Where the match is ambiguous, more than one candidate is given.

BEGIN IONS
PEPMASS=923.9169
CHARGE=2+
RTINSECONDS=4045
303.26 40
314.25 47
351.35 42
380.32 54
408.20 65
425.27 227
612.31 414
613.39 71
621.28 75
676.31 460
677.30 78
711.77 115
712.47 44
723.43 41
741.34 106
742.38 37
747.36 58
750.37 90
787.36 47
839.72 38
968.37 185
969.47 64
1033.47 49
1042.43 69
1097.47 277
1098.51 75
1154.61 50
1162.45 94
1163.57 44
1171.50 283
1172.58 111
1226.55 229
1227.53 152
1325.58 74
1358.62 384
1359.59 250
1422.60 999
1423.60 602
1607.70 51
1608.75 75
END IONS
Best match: PAAGQPVEEYEPM[Oxidation]EQR, probability 99%
Modified residues: oxidation on M13
Theoretical neutral mass: 1845.8203 Da
Error: -0.6 ppm
Intensity explained: 71%
Bond coverage: 10 of 15
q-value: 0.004
From protein: Cell wall-binding protein associated metalloendopeptidase (B9G79_16305, A0A1Z3NC44)
Position in protein: 118-133
Stretches of unproven order: P1-A2, G4-Q5, P12-E14, Q15-R16
Annotation:
| m/z | ion |
|---|---|
| 303.26 | y(2) |
| 408.20 | b(5)-NH3 |
| 425.27 | b(5) |
| 621.28 | b(7) |
| 676.31 | y(5) |
| 677.30 | y(5) isotope |
| 711.77 | y(11)++ |
| 750.37 | b(8) |
| 787.36 | y(6)-H2O |
| 839.72 | y(14)++ |
| 968.37 | y(7) |
| 969.47 | y(7) isotope |
| 1042.43 | b(10) |
| 1097.47 | y(8) |
| 1098.51 | y(8) isotope |
| 1154.61 | b(11)-NH3 |
| 1171.50 | b(11) |
| 1172.58 | b(11) isotope |
| 1226.55 | y(9) |
| 1227.53 | y(9) isotope |
| 1325.58 | y(10) |
| 1422.60 | y(11) |
| 1423.60 | y(11) isotope |
| 1607.70 | y(13) |

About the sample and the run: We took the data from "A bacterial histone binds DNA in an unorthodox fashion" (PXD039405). Recorded for this sample: organism: Bdellovibrio bacteriovorus; material: cells; extract: sucrose gradient top fraction (soluble cytosolic proteins); method: LTQ Orbitrap Velos, CID, 120 min stepped gradient. Proteins were subjected to digestion with trypsin. Fragmentation | CID. MS2 resolution: low (0.5 m/z tolerance).